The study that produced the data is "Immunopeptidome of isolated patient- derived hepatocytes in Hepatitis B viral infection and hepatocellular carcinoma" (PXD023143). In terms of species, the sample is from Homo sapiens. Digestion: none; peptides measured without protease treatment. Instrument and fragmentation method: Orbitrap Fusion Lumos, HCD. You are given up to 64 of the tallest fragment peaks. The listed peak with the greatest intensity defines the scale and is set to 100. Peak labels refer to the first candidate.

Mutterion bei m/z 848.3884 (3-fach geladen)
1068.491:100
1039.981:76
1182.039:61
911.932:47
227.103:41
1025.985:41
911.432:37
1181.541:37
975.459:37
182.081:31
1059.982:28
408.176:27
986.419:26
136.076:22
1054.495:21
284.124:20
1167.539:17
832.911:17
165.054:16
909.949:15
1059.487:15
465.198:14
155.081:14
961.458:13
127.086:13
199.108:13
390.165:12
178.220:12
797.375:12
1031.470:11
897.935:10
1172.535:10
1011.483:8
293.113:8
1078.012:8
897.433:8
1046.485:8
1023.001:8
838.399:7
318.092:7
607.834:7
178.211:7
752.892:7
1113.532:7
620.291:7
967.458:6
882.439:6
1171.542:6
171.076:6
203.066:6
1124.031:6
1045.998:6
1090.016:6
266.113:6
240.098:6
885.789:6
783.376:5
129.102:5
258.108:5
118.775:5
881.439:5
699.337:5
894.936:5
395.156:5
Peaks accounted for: 1068.49 [b20++], 1039.98 [b19++], 1182.04 [b22++ isotope], 911.93 [b17++ isotope], 227.10 [int EP], 911.43 [b17++], 1181.54 [b22++], 975.46 [b18++], 182.08 [y1], 1059.98 [b20-NH3++], 408.18 [y3], 986.42 [b10], 136.08 [immonium Y], 284.12 [int GEP], 1059.49 [b20-H2O++], 465.20 [y4], 155.08 [int GP], 127.09 [int GP-CO], 199.11 [int EP-CO], 390.17 [y3-H2O], 797.38 [b15++], 1031.47 [b19-NH3++], 1172.54 [b22-H2O++], 293.11 [y2-H2O], 1078.01 [y19++], 838.40 [b16-NH3++], 318.09 [b3], 1113.53 [y20++], 620.29 [b12++], 203.07 [b2], 266.11 [int GEP-H2O], 240.10 [int EQ-H2O], 258.11 [int EQ]
Top candidate: DSDAASPRGEPRAPWVEQEGPEY
Match probability: 0.99
Not ruled out: none in contention
Elemental formula: C109H159N31O40
Precursor error: +2.9 ppm
Intensity explained: 72%
Bond coverage: 11 of 22
Source protein: HLA class I histocompatibility antigen, C alpha chain (HLA-C, P10321)
Neutral mass: 2542.143 Da
Stretches of unproven order: D1-S2, A5-E10, P11-R12, A13-W15, V16-E17, P21-E22